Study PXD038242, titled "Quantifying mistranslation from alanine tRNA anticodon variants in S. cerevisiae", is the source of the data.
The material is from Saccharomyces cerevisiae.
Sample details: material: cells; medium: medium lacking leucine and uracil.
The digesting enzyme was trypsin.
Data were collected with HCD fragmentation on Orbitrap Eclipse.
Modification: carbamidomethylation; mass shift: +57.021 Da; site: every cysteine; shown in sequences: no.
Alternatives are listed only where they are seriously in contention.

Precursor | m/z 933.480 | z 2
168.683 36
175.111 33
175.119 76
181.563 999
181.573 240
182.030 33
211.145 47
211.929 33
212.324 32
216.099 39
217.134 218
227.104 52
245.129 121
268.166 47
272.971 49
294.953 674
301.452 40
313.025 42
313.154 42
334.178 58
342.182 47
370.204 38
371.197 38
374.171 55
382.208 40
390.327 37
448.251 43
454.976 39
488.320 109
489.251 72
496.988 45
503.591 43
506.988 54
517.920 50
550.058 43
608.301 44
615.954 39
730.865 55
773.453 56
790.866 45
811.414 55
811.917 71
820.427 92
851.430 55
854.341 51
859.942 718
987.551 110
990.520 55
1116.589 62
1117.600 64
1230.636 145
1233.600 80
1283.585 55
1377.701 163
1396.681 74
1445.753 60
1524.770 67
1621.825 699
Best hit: FPPFFNEDVK[+42.0106]DLLSR
Probability: 99%
Intensity explained: 44%
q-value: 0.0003
Source protein: cAMP-dependent protein kinase type 1 (TPK1, P06244)
Taxon: Saccharomyces cerevisiae
Neutral mass: 1864.945 Da
Order not fixed by the main ion series: D8-V9, K10-D11, L12-S14
Fragment annotation: 175.12 (y1); 217.13 (a2); 245.13 (b2); 342.18 (b3); 488.32 (y4); 489.25 (b4); 773.45 (y6); 811.41 (y13^2); 811.92 (y13^2 isotope); 851.43 (y14-NH3^2); 859.94 (y14^2); 987.55 (y8); 1116.59 (y9); 1117.60 (y9 isotope); 1230.64 (y10); 1377.70 (y11); 1524.77 (y12); 1621.83 (y13)